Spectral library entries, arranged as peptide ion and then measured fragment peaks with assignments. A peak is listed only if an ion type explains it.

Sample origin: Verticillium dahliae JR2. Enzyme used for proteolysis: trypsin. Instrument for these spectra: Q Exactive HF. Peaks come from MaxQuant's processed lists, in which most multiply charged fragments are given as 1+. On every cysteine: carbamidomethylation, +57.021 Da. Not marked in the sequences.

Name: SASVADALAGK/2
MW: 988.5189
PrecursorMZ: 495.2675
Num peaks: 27
72.081 192 Imm-V
84.081 140 Imm-K-NH3
86.097 229 Imm-L/I
129.103 188 y1-H2O
130.086 39 y1-NH3
131.082 999 a2
143.118 136 int(VA-CO)
147.112 89 y1
159.077 715 b2
171.114 24 int(VA)
186.124 39 y2-H2O
187.073 22 int(AD)
187.108 197 y2-NH3
204.134 221 y2
228.098 342 b3-H2O
246.108 213 b3
258.108 105 int(ADA)
275.172 308 y3
300.157 29 int(DAL)
327.165 88 b4-H2O
371.193 113 int(ADAL)
388.256 139 y4
459.291 182 y5
574.315 153 y6
645.357 913 y7
744.420 105 y8
831.455 336 y9
Conf.: 99%

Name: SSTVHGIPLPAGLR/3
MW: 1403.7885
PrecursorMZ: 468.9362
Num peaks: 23
110.072 17 Imm-H
141.103 57 int(PA-CO)
158.093 15 y1-NH3
169.096 17 int(PA)
175.119 79 y1
183.150 79 int(IP-CO)
195.089 17 int(HG)
211.145 18 int(IP)
226.119 17 int(PAG)
308.174 24 int(HGI)
345.226 71 y3
381.201 15 b8-H2O²⁺
416.261 198 y4
496.290 19 y5-NH3
512.246 12 b5
513.314 999 y5
569.268 100 b6
654.357 58 a7
682.352 213 b7
723.452 45 y7
751.409 85 a8
779.404 64 b8
892.491 14 b9
Conf.: 99%

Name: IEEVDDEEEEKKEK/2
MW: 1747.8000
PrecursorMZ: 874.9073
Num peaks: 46
129.102 63 y1-H2O
130.087 18 y1-NH3
147.113 36 y1
201.124 33 int(EV-CO)
211.108 17 int(EV-H2O)
215.139 261 a2
229.118 17 int(EV)
241.082 17 int(EE-H2O)
243.134 416 b2
258.145 75 y2-H2O
259.092 66 int(EE)
276.155 73 y2
326.136 29 int(EVD-H2O)
340.150 17 int(EEV-H2O)
344.145 19 int(EVD)
358.160 36 int(EEV)
372.177 359 b3
386.240 24 y3-H2O
404.251 112 y3
443.249 39 a4
459.174 18 int(EVDD)
471.245 55 b4
473.188 17 int(EEVD)
532.345 101 y4
582.278 22 y9²⁺
586.270 34 b5
661.387 63 y5
701.299 23 b6
790.430 68 y6
919.473 71 y7
1030.506 28 y8-H2O
1048.512 120 y8
1163.542 154 y9
1260.557 34 y10-H2O
1261.543 14 y10-NH3
1278.569 341 y10
1359.630 24 y11-H2O
1377.637 270 y11
1473.653 21 b12
1488.669 200 y12-H2O
1489.652 21 y12-NH3
1506.682 387 y12
1602.701 66 b13
1617.715 101 y13-H2O
1635.722 200 y13
1748.808 999 precursor
Conf.: 99%

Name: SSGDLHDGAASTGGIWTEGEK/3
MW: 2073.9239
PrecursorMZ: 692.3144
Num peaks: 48
143.081 44 int(AA)
147.076 118 a2
147.113 99 y1
159.076 70 int(AS)
159.091 221 Imm-W
161.092 31 int(ST-CO)
171.077 81 int(ST-H2O)
175.071 94 b2
187.072 55 int(EG)
189.087 32 int(ST)
201.123 35 int(DL-CO)
212.102 38 int(AAS-H2O)
216.099 57 int(TGG)
229.118 46 int(DL)
230.114 67 int(AAS)
244.092 63 int(DGA)
251.150 56 int(LH)
253.094 56 int(HD)
333.176 239 y3
381.150 35 int(HDGA)
417.161 36 int(TEGE)
423.197 37 int(GDLH)
442.196 48 b5-H2O
444.209 58 y4-H2O
456.193 33 b10²⁺
462.221 222 y4
563.266 481 y5
569.268 34 a6
579.249 19 b6-H2O
597.260 75 b6
712.289 101 b7
731.335 46 y6-H2O
732.321 100 y6-NH3
749.346 999 y6
769.308 45 b8
822.338 42 b9-H2O
840.345 292 b9
862.431 121 y7
893.371 80 b10-H2O
911.386 382 b10
919.449 282 y8
976.474 555 y9
980.404 143 b11-H2O
998.407 66 b11
1077.520 134 y10
1164.548 78 y11
1213.505 173 b14
1326.582 52 b15
Conf.: 99%